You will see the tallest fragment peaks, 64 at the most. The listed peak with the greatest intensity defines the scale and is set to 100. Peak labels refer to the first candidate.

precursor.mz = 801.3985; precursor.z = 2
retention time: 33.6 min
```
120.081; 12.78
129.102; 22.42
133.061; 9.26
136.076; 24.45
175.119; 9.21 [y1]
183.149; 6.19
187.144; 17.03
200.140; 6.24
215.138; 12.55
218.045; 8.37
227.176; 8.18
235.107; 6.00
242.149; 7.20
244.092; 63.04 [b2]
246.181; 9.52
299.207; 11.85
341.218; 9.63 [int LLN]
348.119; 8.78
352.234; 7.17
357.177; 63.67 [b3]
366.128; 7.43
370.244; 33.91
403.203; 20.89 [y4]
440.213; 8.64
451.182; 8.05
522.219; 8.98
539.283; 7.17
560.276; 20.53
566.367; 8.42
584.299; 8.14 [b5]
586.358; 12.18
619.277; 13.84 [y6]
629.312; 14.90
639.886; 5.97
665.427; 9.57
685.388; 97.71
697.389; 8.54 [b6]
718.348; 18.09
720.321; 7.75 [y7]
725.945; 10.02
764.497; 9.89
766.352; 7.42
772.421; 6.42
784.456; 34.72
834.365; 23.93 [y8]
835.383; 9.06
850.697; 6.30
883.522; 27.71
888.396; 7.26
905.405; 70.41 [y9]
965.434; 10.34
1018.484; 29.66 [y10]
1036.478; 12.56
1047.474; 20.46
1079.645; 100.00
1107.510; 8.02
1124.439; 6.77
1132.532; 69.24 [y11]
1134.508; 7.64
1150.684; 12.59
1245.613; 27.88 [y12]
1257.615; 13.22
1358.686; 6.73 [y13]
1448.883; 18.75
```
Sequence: DQLLNLANTTDGNGR - 0.99
Molecular formula: C64H108N22O26; Theoretical neutral mass: 1600.7805 Da; Error: +1.2 ppm; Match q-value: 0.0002

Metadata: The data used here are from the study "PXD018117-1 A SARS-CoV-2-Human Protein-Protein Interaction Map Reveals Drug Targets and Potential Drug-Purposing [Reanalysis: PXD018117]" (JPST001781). Cleaved with trypsin. Acquisition was done on Q Exactive Plus.